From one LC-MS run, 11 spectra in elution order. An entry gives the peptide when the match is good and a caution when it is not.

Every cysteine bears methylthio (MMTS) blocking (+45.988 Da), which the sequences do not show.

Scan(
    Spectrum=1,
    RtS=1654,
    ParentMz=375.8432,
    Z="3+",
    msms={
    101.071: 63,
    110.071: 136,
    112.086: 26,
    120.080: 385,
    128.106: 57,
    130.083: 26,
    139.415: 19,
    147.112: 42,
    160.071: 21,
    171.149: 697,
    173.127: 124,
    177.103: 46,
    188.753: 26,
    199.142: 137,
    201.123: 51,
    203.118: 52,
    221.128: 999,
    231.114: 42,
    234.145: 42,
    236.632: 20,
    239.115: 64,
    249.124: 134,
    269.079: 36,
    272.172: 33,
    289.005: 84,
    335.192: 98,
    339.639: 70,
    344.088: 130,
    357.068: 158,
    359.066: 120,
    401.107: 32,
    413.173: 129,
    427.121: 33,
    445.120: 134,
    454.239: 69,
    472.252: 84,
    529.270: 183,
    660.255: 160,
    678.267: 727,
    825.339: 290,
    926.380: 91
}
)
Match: VVTFCGHTSK as its M+1 isotope (very likely, 90%)
Molecular formula: C48H77N13O14S2 | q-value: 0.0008 | Measured neutral mass: 1124.508 Da (M+1 peak)
Peak labels: int. TF-CO at 221.128; y6 at 678.267; a2 at 171.149; F immonium at 120.080; y7 at 825.339; y5 at 529.270; y6-H2O at 660.255; b2 at 199.142; H immonium at 110.071; int. TF at 249.124; y7++ at 413.173; int. VT-CO at 173.127; y3 at 335.192; y8 at 926.380; y4 at 472.252; y6++ at 339.639; y4-H2O at 454.239; int. HT at 239.115; int. VT at 201.123; y2 at 234.145; int. TF-H2O at 231.114; y1 at 147.112; y4++ at 236.632

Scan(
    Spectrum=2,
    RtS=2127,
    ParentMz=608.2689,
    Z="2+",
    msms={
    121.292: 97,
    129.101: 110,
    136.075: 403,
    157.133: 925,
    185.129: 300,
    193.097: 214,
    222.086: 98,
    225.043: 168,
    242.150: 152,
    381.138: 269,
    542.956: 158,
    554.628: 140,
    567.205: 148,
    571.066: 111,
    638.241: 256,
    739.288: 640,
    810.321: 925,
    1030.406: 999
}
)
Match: AIGYATAADCGR as its M+1 isotope (near certain, 99%)
Molecular formula: C49H79N15O17S2 | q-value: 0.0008 | Measured neutral mass: 1214.523 Da (M+1 peak)
Peak labels: y10 at 1030.406; y8 at 810.321; a2 at 157.133; y7 at 739.288; Y immonium at 136.075; b2 at 185.129; y3 at 381.138; y6 at 638.241; b3 at 242.150; y5 at 567.205

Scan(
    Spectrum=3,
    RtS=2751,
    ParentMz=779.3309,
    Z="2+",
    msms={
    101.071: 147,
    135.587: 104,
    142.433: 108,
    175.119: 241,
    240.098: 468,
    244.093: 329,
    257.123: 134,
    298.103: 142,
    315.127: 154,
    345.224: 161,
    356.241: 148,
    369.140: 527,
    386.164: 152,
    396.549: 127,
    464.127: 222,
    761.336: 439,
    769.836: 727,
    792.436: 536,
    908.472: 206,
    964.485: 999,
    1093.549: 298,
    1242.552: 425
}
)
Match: QDACQ(deam)GDSGGVFAVR as its M+1 isotope (toss-up, 60%) or QDACQGDSGGVFAVR as its M+2 isotope (long shot, 30%)
A deamidated peptide is hard to tell from a heavier isotope of the unmodified one.
Measured neutral mass: 1556.647 Da (M+1 peak)
Peak labels (first sequence): y10 at 964.485; y8 at 792.436; b2 at 244.093; y1 at 175.119; b4 at 464.127; y3 at 345.224; b3 at 315.127; a1 at 101.071; b3-NH3 at 298.103

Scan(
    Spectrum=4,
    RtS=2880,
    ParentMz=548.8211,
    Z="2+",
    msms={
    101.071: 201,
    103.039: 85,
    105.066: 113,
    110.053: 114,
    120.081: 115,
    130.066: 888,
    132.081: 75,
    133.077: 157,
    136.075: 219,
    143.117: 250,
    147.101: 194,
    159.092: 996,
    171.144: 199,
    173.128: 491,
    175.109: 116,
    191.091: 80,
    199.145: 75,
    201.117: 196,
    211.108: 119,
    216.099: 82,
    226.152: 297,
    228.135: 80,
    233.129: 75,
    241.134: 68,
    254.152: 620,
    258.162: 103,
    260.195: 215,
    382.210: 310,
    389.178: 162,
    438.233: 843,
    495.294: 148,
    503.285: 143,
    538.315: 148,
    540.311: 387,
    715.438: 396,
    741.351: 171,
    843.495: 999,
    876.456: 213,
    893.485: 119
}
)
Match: (+26)-VQQLVQDLK (very likely, 90%)
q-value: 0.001 | Measured neutral mass: 1095.628 Da
Peak labels: y7 at 843.495; b2 at 254.152; y6 at 715.438; precursor-NH3++ at 540.311; b3 at 382.210; y2 at 260.195; Q immonium at 101.071; b4 at 495.294; y4 at 503.285

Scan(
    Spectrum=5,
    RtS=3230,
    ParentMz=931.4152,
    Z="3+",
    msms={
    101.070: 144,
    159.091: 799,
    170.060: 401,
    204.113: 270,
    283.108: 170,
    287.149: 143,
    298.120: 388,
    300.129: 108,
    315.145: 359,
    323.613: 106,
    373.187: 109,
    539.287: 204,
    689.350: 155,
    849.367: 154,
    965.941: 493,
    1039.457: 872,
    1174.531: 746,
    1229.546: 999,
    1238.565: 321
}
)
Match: WQQGNVFSCSVMHEALHNHYTQK as its M+2 isotope (toss-up, 55%)
Measured neutral mass: 2791.224 Da (M+2 peak)
Peak labels: y21-H2O++ at 1229.546; y17++ at 1039.457; W immonium at 159.091; y20++ at 1174.531; y16++ at 965.941; b2-NH3 at 298.120; b2 at 315.145; y21++ at 1238.565; y4 at 539.287; y11++ at 689.350; Q immonium at 101.070; a2 at 287.149

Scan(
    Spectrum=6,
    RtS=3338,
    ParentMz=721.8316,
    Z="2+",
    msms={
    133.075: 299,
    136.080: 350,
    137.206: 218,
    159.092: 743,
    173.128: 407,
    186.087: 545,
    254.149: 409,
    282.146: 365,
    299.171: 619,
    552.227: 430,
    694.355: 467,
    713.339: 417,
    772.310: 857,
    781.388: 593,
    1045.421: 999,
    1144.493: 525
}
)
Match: QGIVSWGYGCAQK (very likely, 90%)
Molecular formula: C63H95N17O18S2 | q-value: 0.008 | Measured neutral mass: 1441.649 Da
Peak labels: y9 at 1045.421; y7 at 772.310; W immonium at 159.092; b3 at 299.171; b2 at 186.087; y10 at 1144.493; y5 at 552.227; b3-NH3 at 282.146

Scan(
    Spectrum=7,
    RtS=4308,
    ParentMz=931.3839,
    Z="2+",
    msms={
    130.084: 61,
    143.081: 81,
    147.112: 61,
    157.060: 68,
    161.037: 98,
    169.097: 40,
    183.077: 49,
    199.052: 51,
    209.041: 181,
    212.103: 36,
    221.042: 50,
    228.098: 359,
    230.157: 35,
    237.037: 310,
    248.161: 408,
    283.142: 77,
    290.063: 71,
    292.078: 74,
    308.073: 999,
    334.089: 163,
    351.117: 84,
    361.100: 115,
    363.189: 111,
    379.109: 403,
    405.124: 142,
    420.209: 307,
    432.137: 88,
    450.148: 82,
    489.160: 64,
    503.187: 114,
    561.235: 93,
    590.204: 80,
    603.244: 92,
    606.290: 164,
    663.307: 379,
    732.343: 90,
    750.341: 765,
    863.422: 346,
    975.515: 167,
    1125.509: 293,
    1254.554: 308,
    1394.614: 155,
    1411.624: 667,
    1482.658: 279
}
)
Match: SCAAAGTECLISGWGN(deam)TK (near certain, 99%)
Molecular formula: C75H120N20O27S4 | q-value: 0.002 | Measured neutral mass: 1860.753 Da
Peak labels: b3 at 308.073; y7 at 750.341; y2 at 248.161; b4 at 379.109; y6 at 663.307; y8 at 863.422; b2 at 237.037; y11 at 1254.554; y4 at 420.209; y10 at 1125.509; a2 at 209.041; y5 at 606.290; y13-H2O at 1394.614; b4-H2O at 361.100; y3 at 363.189; y7-H2O at 732.343; b5-H2O at 432.137; a4 at 351.117; b5 at 450.148; int. AA at 143.081; b7-H2O at 590.204; int. CAA at 292.078; b3-H2O at 290.063; b6-H2O at 489.160; y1 at 147.112; int. CA at 221.042

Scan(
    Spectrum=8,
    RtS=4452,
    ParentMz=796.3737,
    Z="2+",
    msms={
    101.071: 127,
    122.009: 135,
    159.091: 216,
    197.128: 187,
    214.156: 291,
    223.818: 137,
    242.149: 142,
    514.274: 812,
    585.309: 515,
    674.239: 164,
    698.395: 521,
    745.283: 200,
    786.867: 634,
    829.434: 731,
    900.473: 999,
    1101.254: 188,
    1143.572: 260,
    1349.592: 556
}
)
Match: QLGCGWAMLAPGNAR as its M+1 isotope (near certain, 99%)
Molecular formula: C67H107N21O18S3 | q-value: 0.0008 | Measured neutral mass: 1590.733 Da (M+1 peak)
Peak labels: y9 at 900.473; y5 at 514.274; y8 at 829.434; precursor-H2O++ at 786.867; y13 at 1349.592; y7 at 698.395; y6 at 585.309; a2 at 214.156; y11 at 1143.572; W immonium at 159.091; b7-NH3 at 745.283; b6-NH3 at 674.239; b2 at 242.149; a1 at 101.071

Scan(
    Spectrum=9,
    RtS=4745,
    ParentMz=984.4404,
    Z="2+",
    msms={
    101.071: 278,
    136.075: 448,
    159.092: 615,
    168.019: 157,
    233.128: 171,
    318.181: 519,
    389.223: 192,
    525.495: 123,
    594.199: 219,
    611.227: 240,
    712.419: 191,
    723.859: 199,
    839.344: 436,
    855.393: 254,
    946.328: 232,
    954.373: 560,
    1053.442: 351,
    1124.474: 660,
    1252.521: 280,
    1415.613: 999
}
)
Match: GFLAYYQAVDLDECASR as its M+1 isotope (near certain, 99%)
Molecular formula: C86H127N21O28S2 | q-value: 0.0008 | Measured neutral mass: 1966.866 Da (M+1 peak)
Peak labels: y12 at 1415.613; y10 at 1124.474; y8 at 954.373; b3 at 318.181; Y immonium at 136.075; y7 at 839.344; y9 at 1053.442; y11 at 1252.521; Q immonium at 101.071; y5 at 611.227; y5-NH3 at 594.199; b4 at 389.223

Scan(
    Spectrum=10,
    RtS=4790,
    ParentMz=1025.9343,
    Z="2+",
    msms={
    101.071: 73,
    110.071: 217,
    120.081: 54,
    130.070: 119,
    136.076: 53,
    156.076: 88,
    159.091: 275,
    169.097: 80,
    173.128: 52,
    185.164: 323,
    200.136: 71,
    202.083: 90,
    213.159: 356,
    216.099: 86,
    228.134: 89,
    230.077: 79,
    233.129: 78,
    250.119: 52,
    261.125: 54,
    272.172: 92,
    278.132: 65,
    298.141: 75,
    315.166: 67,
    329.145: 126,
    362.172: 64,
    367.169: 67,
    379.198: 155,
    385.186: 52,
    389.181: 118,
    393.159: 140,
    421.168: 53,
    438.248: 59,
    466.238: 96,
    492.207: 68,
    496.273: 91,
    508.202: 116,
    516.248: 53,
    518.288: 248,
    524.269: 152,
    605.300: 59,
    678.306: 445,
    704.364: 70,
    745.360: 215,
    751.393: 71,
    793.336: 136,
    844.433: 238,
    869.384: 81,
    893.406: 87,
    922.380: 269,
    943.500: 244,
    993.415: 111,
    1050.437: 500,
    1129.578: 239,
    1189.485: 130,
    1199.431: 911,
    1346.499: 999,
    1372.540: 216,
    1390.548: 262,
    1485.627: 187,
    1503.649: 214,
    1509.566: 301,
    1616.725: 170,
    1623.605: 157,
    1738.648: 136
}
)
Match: VLVDNYFCGAEDGLSCPR as its M+1 isotope (near certain, 99%)
Molecular formula: C86H132N22O28S4 | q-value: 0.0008 | Measured neutral mass: 2049.854 Da (M+1 peak)
Peak labels: y12 at 1346.499; y11 at 1199.431; y10 at 1050.437; y6 at 678.306; b2 at 213.159; a2 at 185.164; y13 at 1509.566; y8 at 922.380; b12 at 1372.540; y14 at 1623.605; b5-NH3 at 524.269; y15 at 1738.648; y7 at 793.336; int. VDN at 329.145; y4 at 508.202; y9 at 993.415; y2 at 272.172; int. DN-CO at 202.083; int. DN at 230.077; b6 at 704.364; int. VDNY at 492.207; F immonium at 120.081; y3 at 421.168; Y immonium at 136.076

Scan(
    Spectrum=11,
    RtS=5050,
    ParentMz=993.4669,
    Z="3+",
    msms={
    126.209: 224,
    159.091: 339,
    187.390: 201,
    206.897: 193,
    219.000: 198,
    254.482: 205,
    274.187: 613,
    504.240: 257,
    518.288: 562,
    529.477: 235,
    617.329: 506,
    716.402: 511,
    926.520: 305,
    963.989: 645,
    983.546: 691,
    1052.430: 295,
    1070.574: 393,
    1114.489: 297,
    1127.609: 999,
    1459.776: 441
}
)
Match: QLGCGWAMSAPGNAQFGQGSGPIVLDDVR as its M+1 isotope (very likely, 90%)
Molecular formula: C127H197N37O40S3 | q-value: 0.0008 | Measured neutral mass: 2977.379 Da (M+1 peak)
Peak labels: y11 at 1127.609; y9 at 983.546; y19++ at 963.989; y2 at 274.187; y6 at 716.402; y5 at 617.329; y14 at 1459.776; y10 at 1070.574; W immonium at 159.091; y8 at 926.520; y4 at 504.240

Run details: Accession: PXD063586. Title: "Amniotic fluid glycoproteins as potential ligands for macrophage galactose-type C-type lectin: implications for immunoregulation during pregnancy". The sample under study is from Homo sapiens. The study tests whether human amniotic fluid glycoproteins bind the macrophage galactose-type C-type lectin (MGL, CLEC10A), a possible immunoregulatory route during pregnancy. Amniotic fluid proteins were isolated by MGL pull-down and by the GalNAc-binding lectins WFL and VVL, and identified by LC-MS/MS. MGL-isolated proteins were also separated by gel into fractions. Digested with trypsin. Data were collected on Orbitrap Exploris 480.